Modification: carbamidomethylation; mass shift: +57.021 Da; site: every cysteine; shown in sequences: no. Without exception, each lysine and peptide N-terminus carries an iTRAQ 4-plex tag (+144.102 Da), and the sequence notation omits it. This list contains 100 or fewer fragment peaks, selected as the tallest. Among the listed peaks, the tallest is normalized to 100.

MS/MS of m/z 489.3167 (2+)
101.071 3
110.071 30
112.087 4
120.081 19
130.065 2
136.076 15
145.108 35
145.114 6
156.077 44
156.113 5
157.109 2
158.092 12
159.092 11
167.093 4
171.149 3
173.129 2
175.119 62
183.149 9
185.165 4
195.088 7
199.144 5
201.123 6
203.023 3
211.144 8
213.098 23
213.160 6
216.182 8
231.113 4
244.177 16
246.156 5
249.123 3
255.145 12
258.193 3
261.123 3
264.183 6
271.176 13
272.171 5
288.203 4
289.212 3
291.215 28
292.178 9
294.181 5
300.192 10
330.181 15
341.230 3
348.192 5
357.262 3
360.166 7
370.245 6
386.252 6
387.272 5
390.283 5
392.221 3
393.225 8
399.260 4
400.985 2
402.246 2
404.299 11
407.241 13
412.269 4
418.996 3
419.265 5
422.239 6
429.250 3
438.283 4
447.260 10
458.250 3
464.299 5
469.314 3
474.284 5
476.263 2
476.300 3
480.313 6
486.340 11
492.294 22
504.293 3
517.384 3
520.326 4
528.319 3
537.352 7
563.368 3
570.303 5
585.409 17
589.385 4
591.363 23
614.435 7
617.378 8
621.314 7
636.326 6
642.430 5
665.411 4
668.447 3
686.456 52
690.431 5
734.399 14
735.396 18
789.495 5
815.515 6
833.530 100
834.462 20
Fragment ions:
112.087  Imm-R-NH3
120.081  Imm-F
145.108  intact tag
157.109  y1-H2O
158.092  y1-NH3
175.119  y1
264.183  a1
271.176  y2-NH3
288.203  y2
292.178  b1
300.192  int TVV
370.245  y3-NH3
387.272  y3
393.225  b2
399.260  int TVVV
464.299  a3
469.314  y4-NH3
474.284  b3-H2O
480.313  precursor-H2O^2
486.340  y4
492.294  b3
563.368  a4
585.409  y5
591.363  b4
668.447  y6-H2O
686.456  y6
690.431  b5
Top candidate: FTVVVLR (confident, 99%)
Monoisotopic mass: 976.6191 Da | Precursor mass error: -0.3 ppm | Share of listed intensity explained: 36% | Bonds covered: 6 of 6 | From protein: Cytosolic phospholipase A2 (Pla2g4a, P47713)

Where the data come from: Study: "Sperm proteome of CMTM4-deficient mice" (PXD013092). The sample was taken from Mus musculus. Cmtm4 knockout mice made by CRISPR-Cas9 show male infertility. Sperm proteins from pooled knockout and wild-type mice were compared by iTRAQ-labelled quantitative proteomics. Sample conditions: material: sperm; itraq mix: Cmtm4 knockout and wild type. Proteins were subjected to digestion with trypsin. Spectra from Q Exactive.